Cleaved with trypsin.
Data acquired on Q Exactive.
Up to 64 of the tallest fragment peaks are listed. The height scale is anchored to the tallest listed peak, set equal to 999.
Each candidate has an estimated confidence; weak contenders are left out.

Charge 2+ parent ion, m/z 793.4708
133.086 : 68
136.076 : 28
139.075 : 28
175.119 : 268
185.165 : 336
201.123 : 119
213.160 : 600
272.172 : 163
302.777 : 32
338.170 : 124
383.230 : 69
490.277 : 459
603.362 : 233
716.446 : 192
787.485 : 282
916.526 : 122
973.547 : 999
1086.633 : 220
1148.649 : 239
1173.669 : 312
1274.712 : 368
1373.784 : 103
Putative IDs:
- VLVTSLGEALLPFAR 99%
PTMs: none
Chemical formula: C74H124N18O20
Precursor error: +2.0 ppm
Bonds covered: 11 of 14
Precursor neutral mass: 1584.927 Da
Stretches of unproven order: V1-L2, P12-A14
Explained peaks:
ion	m/z
y1+	175.119
y4+	490.277
y5+	603.362
y6+	716.446
y7+	787.485
y8+	916.526
y9+	973.547
y10+	1086.633
y11+	1173.669
y12+	1274.712
y13+	1373.784
b2+	213.160
a2+	185.165
int(VT)	201.123